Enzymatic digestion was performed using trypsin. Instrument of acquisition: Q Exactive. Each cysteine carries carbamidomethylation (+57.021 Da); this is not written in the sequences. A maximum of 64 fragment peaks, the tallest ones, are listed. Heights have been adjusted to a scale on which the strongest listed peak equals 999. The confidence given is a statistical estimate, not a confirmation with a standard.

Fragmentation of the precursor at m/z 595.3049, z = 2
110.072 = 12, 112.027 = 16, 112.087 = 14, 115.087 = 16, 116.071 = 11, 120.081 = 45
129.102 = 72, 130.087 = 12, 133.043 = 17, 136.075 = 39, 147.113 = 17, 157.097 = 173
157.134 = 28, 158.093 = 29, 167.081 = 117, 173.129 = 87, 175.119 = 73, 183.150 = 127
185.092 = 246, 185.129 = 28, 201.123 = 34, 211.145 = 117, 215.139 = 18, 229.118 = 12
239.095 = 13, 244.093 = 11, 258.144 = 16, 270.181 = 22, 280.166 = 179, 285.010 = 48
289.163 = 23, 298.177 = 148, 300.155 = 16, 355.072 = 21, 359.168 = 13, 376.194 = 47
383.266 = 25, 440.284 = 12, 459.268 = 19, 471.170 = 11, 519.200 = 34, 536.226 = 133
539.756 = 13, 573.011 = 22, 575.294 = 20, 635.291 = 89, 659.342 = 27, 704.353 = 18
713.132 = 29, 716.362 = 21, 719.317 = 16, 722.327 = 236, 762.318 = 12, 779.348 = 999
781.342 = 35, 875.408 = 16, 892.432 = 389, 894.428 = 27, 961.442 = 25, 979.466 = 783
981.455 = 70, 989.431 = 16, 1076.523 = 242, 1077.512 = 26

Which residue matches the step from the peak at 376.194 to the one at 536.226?
The gap equals 160.032 and corresponds to cysteine (C) with carbamidomethylation, which has a residue mass of 160.031.

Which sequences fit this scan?
1) LPSIGSVCSGGR (0.99)

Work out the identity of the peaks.
* 779.35 = y8
* 979.47 = y10
* 892.43 = y9
* 185.09 = int PS
* 1076.52 = y11
* 722.33 = y7
* 280.17 = b3-18
* 157.10 = int PS-28
* 298.18 = b3
* 536.23 = y5
* 183.15 = a2
* 167.08 = int PS-18
* 211.15 = b2
* 635.29 = y6
* 173.13 = int SI-28
* 175.12 = y1
* 376.19 = y4
* 201.12 = int SI
* 519.20 = y5-17
* 158.09 = y1-17
* 289.16 = y3
* 270.18 = a3
* 133.04 = imm. C(cam)
* 875.41 = y9-17
* 258.14 = int SIG
* 112.09 = imm. R-17
* 359.17 = y4-17
* 762.32 = y8-17